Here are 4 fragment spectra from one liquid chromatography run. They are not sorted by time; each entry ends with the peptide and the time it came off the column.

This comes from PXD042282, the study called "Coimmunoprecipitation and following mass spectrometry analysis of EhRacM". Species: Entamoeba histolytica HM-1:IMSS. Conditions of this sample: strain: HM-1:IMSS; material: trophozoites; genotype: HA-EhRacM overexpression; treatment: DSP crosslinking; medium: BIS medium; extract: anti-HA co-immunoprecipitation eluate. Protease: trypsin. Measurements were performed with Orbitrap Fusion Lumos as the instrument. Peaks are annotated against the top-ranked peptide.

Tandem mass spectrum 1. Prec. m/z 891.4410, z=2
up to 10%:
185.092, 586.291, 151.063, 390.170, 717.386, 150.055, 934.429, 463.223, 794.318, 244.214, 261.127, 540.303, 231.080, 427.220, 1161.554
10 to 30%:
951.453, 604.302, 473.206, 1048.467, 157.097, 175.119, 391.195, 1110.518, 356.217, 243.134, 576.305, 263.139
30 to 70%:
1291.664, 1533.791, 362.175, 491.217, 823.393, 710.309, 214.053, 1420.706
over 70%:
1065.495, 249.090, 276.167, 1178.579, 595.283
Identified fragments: [(175.12, "y1"), (276.17, "y2"), (391.20, "y3"), (595.28, "y5"), (710.31, "y6"), (823.39, "y7"), (951.45, "y8"), (1065.50, "y9"), (1178.58, "y10"), (1291.66, "y11"), (1420.71, "y12"), (1533.79, "y13"), (249.09, "b2"), (362.18, "b3"), (491.22, "b4"), (604.30, "b5"), (717.39, "b6"), (934.43, "y8-NH3"), (1048.47, "y9-NH3"), (1161.55, "y10-NH3"), (185.09, "b2-CH4SO"), (231.08, "b2-H2O"), (427.22, "b4-CH4SO"), (473.21, "b4-H2O"), (540.30, "b5-CH4SO"), (586.29, "b5-H2O"), (463.22, "a4"), (576.31, "a5"), (243.13, "int. LE"), (261.13, "int. M[Oxidation]L"), (356.22, "int. LEL"), (390.17, "int. M[Oxidation]LE")]
Matches: {"TM[Oxidation]LELLNQLDGFDTR": "very strong"}
Retention time: 79.1 min

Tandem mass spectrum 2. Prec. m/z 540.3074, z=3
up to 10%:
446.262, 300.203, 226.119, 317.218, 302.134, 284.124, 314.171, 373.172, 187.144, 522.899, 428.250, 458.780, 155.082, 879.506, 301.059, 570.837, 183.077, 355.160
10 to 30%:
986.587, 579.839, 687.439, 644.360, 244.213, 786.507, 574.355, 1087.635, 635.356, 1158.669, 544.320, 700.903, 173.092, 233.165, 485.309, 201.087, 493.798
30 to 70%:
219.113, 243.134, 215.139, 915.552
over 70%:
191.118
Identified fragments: [(317.22, "y3"), (446.26, "y4"), (574.36, "y5"), (687.44, "y6"), (786.51, "y7"), (915.55, "y8"), (986.59, "y9"), (493.80, "y9^2"), (1087.64, "y10"), (544.32, "y10^2"), (1158.67, "y11"), (579.84, "y11^2"), (644.36, "y12^2"), (700.90, "y13^2"), (219.11, "b2"), (428.25, "y4-H2O"), (570.84, "y11-H2O^2"), (635.36, "y12-H2O^2"), (191.12, "a2"), (155.08, "int. AT-H2O"), (173.09, "int. AT"), (183.08, "int. EA-H2O"), (201.09, "int. EA"), (215.14, "int. LE-CO"), (243.13, "int. LE"), (284.12, "int. EAT-H2O"), (302.13, "int. EAT"), (314.17, "int. LEA"), (373.17, "int. EATA")]
Matches: {"AFLEATAEVIKEGIK": "very strong"}
Retention time: 71.5 min

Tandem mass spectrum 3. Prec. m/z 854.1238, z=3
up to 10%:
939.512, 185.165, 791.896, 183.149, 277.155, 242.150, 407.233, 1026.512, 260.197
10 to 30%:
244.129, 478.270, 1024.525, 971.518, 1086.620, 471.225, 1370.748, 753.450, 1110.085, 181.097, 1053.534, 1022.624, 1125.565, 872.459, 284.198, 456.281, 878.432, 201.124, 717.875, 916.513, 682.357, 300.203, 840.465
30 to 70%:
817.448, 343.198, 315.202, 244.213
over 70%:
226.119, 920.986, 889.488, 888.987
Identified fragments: [(260.20, "y2"), (407.23, "y3"), (478.27, "y4"), (916.51, "y8"), (1086.62, "y10"), (1370.75, "y12"), (971.52, "y17^2"), (244.13, "b3"), (343.20, "b4"), (456.28, "b5"), (817.45, "b8"), (872.46, "b16^2"), (920.99, "b17^2"), (753.45, "y7-CH4SO"), (1022.62, "y10-CH4SO"), (939.51, "y17-CH4SO^2"), (226.12, "b3-H2O"), (315.20, "a4"), (277.16, "int. LY"), (284.20, "int. AVL"), (471.23, "int. PPFE")]
Matches: {"ATAVLYTPPFEHFGIVPLEAM[Oxidation]IK": "very strong"}
Retention time: 84.2 min

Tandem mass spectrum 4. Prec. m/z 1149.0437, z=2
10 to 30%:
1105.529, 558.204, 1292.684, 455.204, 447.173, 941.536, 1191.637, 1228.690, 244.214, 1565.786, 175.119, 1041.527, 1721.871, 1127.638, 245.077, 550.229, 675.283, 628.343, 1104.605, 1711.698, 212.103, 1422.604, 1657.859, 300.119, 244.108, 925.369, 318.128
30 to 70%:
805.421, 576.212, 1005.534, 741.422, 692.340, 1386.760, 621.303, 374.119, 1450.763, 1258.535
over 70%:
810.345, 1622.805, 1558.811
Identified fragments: [(175.12, "y1"), (621.30, "y5"), (692.34, "y6"), (805.42, "y7"), (1005.53, "y9"), (1104.61, "y10"), (1191.64, "y11"), (1292.68, "y12"), (1450.76, "y14"), (1565.79, "y15"), (1622.81, "y16"), (1721.87, "y17"), (318.13, "b3"), (447.17, "b4"), (576.21, "b5"), (675.28, "b6"), (628.34, "y6-CH4SO"), (741.42, "y7-CH4SO"), (941.54, "y9-CH4SO"), (1127.64, "y11-CH4SO"), (1228.69, "y12-CH4SO"), (1386.76, "y14-CH4SO"), (1558.81, "y16-CH4SO"), (300.12, "b3-H2O"), (558.20, "b5-H2O"), (245.08, "int. DE"), (374.12, "int. DEE")]
Matches: {"TTDEEVGDGTTSVTVLAGELM[Oxidation]R": "very strong"}
Retention time: 70.2 min